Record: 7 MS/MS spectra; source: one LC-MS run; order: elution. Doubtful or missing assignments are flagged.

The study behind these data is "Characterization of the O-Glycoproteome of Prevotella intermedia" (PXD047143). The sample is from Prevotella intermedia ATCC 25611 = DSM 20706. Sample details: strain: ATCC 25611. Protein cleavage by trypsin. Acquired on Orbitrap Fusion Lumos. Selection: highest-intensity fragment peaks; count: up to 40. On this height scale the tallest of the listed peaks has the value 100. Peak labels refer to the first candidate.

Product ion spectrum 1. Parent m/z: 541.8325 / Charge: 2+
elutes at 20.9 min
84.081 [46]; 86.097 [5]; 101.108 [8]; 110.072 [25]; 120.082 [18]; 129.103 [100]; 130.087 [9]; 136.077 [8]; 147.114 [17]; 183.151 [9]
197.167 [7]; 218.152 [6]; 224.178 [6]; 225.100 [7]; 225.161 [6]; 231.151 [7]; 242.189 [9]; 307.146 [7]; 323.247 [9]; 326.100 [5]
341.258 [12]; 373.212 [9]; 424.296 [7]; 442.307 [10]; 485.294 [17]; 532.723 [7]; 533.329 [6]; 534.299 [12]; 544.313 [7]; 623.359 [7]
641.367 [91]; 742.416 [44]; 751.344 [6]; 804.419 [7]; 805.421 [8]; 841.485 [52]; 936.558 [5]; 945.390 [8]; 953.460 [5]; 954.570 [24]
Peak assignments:
- y1, 147.114
- y2, 218.152
- y6, 544.313
- y7, 641.367
- y8, 742.416
- y9, 841.485
- y10, 954.570
- b2, 242.189
- b3, 341.258
- b4, 442.307
- b10, 936.558
- y1-H2O, 129.103
- y1-NH3, 130.087
- y7-H2O, 623.359
- b2-H2O, 224.178
- b2-NH3, 225.161
- b3-H2O, 323.247
- b4-H2O, 424.296
- a1, 101.108
- p-NH3++, 533.329
- immonium K-NH3, 84.081
- immonium L/I, 86.097
Possible sequences:
1. KLVTPPASAAK [0.99]

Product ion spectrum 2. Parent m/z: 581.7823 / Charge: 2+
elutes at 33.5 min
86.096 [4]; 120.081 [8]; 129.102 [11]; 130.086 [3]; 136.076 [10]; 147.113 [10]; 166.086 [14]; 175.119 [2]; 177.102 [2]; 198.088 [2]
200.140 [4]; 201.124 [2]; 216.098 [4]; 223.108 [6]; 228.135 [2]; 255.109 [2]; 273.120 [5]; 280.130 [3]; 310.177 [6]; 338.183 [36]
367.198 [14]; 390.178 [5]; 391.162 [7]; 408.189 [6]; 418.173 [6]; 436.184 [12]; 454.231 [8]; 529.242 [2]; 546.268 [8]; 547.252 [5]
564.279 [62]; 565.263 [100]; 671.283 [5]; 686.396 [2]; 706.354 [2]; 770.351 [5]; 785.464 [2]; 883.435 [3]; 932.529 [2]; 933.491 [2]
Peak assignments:
- y1, 166.086
- y2, 223.108
- y3, 280.130
- b6, 671.283
- b7, 770.351
- b8, 883.435
- b7-CH4SO, 706.354
- a2, 129.102
- immonium L/I, 86.096
- immonium F, 120.081
Possible sequences:
1. GVTM[Oxidation]HEVIGGF [0.75]
2. another sequence or form [0.25]

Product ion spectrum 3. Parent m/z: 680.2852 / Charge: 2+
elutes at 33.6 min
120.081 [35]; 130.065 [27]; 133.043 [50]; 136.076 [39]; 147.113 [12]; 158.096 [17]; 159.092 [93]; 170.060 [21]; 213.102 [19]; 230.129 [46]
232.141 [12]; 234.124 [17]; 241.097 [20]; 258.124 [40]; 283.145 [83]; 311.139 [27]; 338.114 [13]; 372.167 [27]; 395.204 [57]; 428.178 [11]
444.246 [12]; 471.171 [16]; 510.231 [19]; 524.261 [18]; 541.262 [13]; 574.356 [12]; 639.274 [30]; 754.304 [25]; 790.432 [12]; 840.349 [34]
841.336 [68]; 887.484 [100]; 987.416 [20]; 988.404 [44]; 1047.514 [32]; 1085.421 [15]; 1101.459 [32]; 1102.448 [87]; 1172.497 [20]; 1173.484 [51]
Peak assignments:
- y2, 232.141
- y3, 395.204
- y4, 510.231
- y5, 639.274
- y6, 754.304
- y7, 841.336
- y8, 988.404
- y9, 1102.448
- y10, 1173.484
- b2, 258.124
- b3, 372.167
- y5-H2O++, 311.139
- y9-NH3, 1085.421
- a2, 230.129
- immonium F, 120.081
- immonium Y, 136.076
- immonium W, 159.092
Possible sequences:
1. WANFSN[Deamidated]EDYGR [0.99]

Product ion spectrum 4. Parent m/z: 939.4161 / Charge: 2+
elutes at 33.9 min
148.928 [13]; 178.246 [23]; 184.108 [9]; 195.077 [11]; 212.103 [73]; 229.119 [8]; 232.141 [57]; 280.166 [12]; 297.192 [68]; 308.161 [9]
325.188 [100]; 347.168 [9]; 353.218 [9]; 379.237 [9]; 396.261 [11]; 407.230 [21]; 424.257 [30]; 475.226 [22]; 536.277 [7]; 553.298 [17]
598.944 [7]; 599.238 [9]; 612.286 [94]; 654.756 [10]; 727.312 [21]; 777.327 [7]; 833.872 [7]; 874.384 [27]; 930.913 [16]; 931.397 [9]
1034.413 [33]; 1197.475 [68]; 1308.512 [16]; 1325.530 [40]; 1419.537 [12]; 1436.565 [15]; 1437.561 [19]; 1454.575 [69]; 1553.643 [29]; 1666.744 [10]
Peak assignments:
- y2, 232.141
- y3, 347.168
- y4, 475.226
- y5, 612.286
- y6, 727.312
- y7, 874.384
- y8, 1034.413
- y9, 1197.475
- y9++, 599.238
- y10, 1325.530
- y11, 1454.575
- y12, 1553.643
- y12++, 777.327
- y13++, 833.872
- b2, 212.103
- b3, 325.188
- b4, 424.257
- b5, 553.298
- y10-NH3, 1308.512
- y10-NH3++, 654.756
- y11-H2O, 1436.565
- y11-NH3, 1437.561
- b2-NH3, 195.077
- b3-NH3, 308.161
- b4-NH3, 407.230
- b5-NH3, 536.277
- a2, 184.108
- a3, 297.192
- a4, 396.261
- int(VE), 229.119
Possible sequences:
1. [Delta:H(2)C(2)]-QGLVEQYC[Carbamidomethyl]FDHQDGR [0.75]
2. another sequence or form [0.25]

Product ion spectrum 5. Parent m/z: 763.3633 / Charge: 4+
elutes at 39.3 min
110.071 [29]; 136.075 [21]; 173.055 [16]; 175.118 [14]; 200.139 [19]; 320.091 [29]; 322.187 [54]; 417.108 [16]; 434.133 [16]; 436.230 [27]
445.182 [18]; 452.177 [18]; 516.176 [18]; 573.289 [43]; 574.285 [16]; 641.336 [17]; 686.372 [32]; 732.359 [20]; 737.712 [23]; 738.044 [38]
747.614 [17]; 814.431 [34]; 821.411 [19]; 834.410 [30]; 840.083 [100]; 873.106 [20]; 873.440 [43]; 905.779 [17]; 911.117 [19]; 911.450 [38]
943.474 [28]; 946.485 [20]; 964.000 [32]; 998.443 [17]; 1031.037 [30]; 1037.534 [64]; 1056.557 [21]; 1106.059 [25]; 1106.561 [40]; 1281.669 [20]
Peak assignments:
- y1, 175.118
- y2, 322.187
- y3, 436.230
- y4, 573.289
- y5, 686.372
- y6, 814.431
- y7, 943.474
- y8, 1056.557
- y10, 1281.669
- y10++, 641.336
- y15++, 964.000
- y16++, 1037.534
- y17++, 1106.059
- y17+++, 737.712
- y20+++, 840.083
- y21+++, 873.106
- y22+++, 911.117
- b2, 173.055
- b3, 320.091
- b4, 434.133
- b4-NH3, 417.108
- b5-NH3, 516.176
- int(GSYH), 445.182
- immonium H, 110.071
- immonium Y, 136.075
- y17+++ iso1, 738.044
- y21+++ iso1, 873.440
- y22+++ iso1, 911.450
- y17++ iso1, 1106.561
Possible sequences:
1. N[Deamidated]GM[Oxidation]NVGSYHFYRPQTPQLEQLHNFR [0.98]

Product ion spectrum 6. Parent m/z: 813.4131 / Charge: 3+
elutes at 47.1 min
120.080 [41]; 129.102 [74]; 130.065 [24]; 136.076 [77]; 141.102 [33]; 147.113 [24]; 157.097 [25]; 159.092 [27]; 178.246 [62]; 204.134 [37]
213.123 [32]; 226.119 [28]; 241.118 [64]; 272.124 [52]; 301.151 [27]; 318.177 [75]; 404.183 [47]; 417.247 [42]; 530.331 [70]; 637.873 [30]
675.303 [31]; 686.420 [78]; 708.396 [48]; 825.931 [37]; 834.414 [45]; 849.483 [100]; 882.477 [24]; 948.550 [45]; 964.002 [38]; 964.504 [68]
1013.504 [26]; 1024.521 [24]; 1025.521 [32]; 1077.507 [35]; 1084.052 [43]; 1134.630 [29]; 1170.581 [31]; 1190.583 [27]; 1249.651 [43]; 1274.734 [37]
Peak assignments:
- y1, 147.113
- y2, 204.134
- y3, 318.177
- y4, 417.247
- y5, 530.331
- y7, 686.420
- y8, 849.483
- y9, 948.550
- y10, 1134.630
- y11, 1249.651
- y15++, 825.931
- y16++, 882.477
- y17++, 964.002
- y19++, 1084.052
- b2, 157.097
- b3, 272.124
- b6, 675.303
- y3-NH3, 301.151
- a2, 129.102
- int(PE[Methyl]-CO), 213.123
- int(PE[Methyl]), 241.118
- int(PE[Methyl]Y), 404.183
- immonium Y, 136.076
- immonium W, 159.092
- y17++ iso1, 964.504
Possible sequences:
1. VGDPE[Methyl]YISGEKDWVYGVLVNGK [0.85]
2. another sequence or form [0.15]

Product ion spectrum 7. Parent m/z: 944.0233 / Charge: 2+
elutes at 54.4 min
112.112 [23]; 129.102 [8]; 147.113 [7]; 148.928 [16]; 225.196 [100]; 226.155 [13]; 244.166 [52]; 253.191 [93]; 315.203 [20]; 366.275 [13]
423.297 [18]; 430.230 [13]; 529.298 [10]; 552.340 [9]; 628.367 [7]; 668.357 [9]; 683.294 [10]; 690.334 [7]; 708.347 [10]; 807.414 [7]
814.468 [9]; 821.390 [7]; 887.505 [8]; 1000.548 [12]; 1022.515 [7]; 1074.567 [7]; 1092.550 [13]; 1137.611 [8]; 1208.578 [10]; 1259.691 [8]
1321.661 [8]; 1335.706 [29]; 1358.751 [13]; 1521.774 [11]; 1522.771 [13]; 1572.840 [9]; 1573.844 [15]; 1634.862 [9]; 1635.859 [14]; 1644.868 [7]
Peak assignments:
- y1, 147.113
- y2, 244.166
- y3, 315.203
- y4, 430.230
- y5, 529.298
- y6, 628.367
- y8, 814.468
- y9, 1000.548
- y10, 1137.611
- y12, 1335.706
- y12++, 668.357
- y14, 1521.774
- y15, 1634.862
- b2, 253.191
- b3, 366.275
- b4, 423.297
- b5, 552.340
- b8, 887.505
- b11, 1259.691
- b12, 1358.751
- b14, 1572.840
- y1-H2O, 129.102
- y2-H2O, 226.155
- a1, 112.112
- a2, 225.196
- int(PTHWSV), 708.347
- y14 iso1, 1522.771
- b14 iso1, 1573.844
- y15 iso1, 1635.859
Possible sequences:
1. [Delta:H(2)C(2)]-ILIGEPTHWSVVVDAPK [0.85]
2. another sequence or form [0.15]